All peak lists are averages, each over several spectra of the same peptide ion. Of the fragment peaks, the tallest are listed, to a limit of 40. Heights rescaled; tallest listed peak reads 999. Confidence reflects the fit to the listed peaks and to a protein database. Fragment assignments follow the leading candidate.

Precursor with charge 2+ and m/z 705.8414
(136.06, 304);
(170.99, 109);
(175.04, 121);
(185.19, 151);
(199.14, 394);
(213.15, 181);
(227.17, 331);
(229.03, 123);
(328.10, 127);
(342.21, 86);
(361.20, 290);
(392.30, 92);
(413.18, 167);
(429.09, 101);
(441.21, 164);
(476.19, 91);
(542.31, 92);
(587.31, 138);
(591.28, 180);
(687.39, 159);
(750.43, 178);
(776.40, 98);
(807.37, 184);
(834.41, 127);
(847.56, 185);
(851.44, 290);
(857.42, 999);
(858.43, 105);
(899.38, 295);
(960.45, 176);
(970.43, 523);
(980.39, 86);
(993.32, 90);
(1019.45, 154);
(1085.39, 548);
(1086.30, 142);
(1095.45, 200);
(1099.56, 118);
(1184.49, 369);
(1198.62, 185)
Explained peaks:
| m/z | ion |
|---|---|
| 175.04 | y1 +R |
| 587.31 | y5 |
| 750.43 | y6 +Y |
| 899.38 | y7 +C(+45.99) |
| 970.43 | y8 +A |
| 1085.39 | y9 +D |
| 1184.49 | y10 +V |
| 227.17 | b2 +LL |
| 441.21 | b4 +VD |
| 199.14 | a2 |
| 413.18 | a4 |
| 136.06 | imm(Y) |
| 1086.30 | y9+i |
Suggested sequence: LLVDAC(+45.99)YSPVER (99%)
Elemental formula: C61H99N15O19S2
Theoretical neutral mass: 1409.6683 Da
Share of listed intensity explained: 43%
Protein match: DNA-directed RNA polymerase subunit alpha (rpoA, P0A7Z4)
Protein positions: 171-182
Species: Escherichia coli

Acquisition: Sample: Escherichia coli. Acquired with HCD fragmentation. Low-resolution MS/MS; allow 0.5 m/z on fragment masses.